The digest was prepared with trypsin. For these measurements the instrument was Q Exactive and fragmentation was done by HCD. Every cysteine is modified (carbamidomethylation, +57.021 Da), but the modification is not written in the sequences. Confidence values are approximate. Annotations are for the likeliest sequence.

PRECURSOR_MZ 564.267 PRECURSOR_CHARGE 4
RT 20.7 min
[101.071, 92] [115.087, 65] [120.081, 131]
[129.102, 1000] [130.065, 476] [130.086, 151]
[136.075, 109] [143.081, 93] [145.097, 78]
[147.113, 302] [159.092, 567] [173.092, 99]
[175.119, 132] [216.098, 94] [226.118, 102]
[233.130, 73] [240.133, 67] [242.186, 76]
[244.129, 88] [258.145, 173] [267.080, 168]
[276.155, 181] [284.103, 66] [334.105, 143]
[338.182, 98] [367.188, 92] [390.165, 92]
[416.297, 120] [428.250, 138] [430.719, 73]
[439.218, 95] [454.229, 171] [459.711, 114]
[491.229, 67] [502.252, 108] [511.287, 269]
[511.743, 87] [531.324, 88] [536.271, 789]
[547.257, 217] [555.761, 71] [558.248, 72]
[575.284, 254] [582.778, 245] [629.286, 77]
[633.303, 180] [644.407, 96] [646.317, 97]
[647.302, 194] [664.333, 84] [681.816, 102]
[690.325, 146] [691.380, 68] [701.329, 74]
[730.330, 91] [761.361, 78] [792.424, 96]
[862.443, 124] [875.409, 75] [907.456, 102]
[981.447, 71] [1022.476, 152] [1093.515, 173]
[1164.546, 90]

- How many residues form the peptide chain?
  Length: 19 residues.

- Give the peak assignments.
  147.113 -> y1, 276.155 -> y2, 439.218 -> y3, 536.271 -> y4, 664.333 -> y5, 792.424 -> y6, 907.456 -> y7, 454.229 -> y7++, 1022.476 -> y8, 511.743 -> y8++, 1093.515 -> y9, 547.257 -> y9++, 1164.546 -> y10, 582.778 -> y10++, 633.303 -> y11++, 690.325 -> y12++, 242.186 -> b2, 428.250 -> b4, 575.284 -> b5, 761.361 -> b6, 875.409 -> b7, 129.102 -> y1-H2O, 130.086 -> y1-NH3, 258.145 -> y2-H2O, 646.317 -> y5-H2O, 647.302 -> y5-NH3, 681.816 -> y12-NH3++, 511.287 -> b5-CH4SO, 115.087 -> internal AA-CO, 143.081 -> internal AA, 145.097 -> internal TA-CO, 173.092 -> internal TA, 216.098 -> internal NT, 226.118 -> internal QP, 244.129 -> internal DK, 334.105 -> internal GEM[Oxidation], 390.165 -> internal PYE, 101.071 -> imm. Q, 136.075 -> imm. Y, 159.092 -> imm. W

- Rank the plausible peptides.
  KLGEM[Oxidation]WNNTAADDKQPYEK 99%